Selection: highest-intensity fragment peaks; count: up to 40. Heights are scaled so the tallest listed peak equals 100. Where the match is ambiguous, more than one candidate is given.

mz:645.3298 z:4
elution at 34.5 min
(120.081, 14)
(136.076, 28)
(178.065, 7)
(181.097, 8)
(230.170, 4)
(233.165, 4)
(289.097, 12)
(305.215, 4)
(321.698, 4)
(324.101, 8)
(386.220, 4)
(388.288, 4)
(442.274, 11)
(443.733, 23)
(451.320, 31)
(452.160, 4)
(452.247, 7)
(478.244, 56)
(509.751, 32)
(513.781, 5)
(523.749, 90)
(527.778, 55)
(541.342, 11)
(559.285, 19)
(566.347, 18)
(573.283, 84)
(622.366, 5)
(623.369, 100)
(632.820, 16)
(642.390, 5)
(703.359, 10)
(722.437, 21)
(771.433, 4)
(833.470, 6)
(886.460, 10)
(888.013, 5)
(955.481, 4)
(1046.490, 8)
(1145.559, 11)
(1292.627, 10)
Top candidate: [TMTpro]-HVTEDC[Carbamidomethyl]VFIYC[Carbamidomethyl]QVGDK[TMTpro]
How sure: near certain, 99%
Calculated mass: 2577.2853 Da | Backbone bonds with an ion: 13 of 15 | Protein: Thioredoxin domain-containing protein 17 (Txndc17, Q9CQM5) | Residues: 59-74 | Organism: Mus musculus | Order not fixed by the main ion series: Y10-Q12
Assigned peaks: 451.320 (y1+), 566.347 (y2+), 623.369 (y3+), 722.437 (y4+), 442.274 (b1+), 541.342 (b2+), 642.390 (b3+), 321.698 (b3++), 771.433 (b4+), 386.220 (b4++), 886.460 (b5+), 443.733 (b5++), 1046.490 (b6+), 523.749 (b6++), 1145.559 (b7+), 573.283 (b7++), 1292.627 (b8+), 703.359 (b9++), 833.470 (y5-NH3+), 289.097 (internal C[Carbamidomethyl]Q), 324.101 (internal YC[Carbamidomethyl]), 452.160 (internal YC[Carbamidomethyl]Q), 120.081 (immonium F), 136.076 (immonium Y), 305.215 (intact tag)

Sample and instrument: Sample organism: Mus musculus. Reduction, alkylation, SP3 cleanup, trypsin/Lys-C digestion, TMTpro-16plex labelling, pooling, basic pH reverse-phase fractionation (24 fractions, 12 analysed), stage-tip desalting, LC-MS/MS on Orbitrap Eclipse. Sample details: multiplex: pooled TMTpro-16plex channels of mixed experimental conditions. Peptides were produced with trypsin as the protease. Spectra were recorded on Orbitrap Eclipse using HCD fragmentation.